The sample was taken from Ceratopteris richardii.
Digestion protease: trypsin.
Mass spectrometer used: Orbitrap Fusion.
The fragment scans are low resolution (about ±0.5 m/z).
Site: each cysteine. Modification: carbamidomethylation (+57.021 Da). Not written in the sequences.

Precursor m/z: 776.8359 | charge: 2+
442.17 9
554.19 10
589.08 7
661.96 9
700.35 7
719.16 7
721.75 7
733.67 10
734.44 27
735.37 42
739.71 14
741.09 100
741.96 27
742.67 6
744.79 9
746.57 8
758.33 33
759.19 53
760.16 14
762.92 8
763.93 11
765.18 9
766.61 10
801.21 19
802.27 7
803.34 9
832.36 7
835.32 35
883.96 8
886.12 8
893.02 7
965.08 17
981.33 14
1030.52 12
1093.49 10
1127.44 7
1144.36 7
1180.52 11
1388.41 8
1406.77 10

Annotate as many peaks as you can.
734.44 [y(6)], 835.32 [y(7)], 1093.49 [y(9)], 1180.52 [y(10)], 589.08 [b(5)], 442.17 [b(4)-18], 700.35 [b(6)-18], 801.21 [b(7)-18], 1388.41 [b(12)-18], 1406.77 [b(12) or y(12)-17]

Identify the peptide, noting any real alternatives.
ENESEETPDFEVK (confident, 99%)

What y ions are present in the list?
y6, y7, y9 and y10.

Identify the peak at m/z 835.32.
Assignment for m/z 835.32: y(7), i.e. the last 7 residues (TPDFEVK), charge 1+.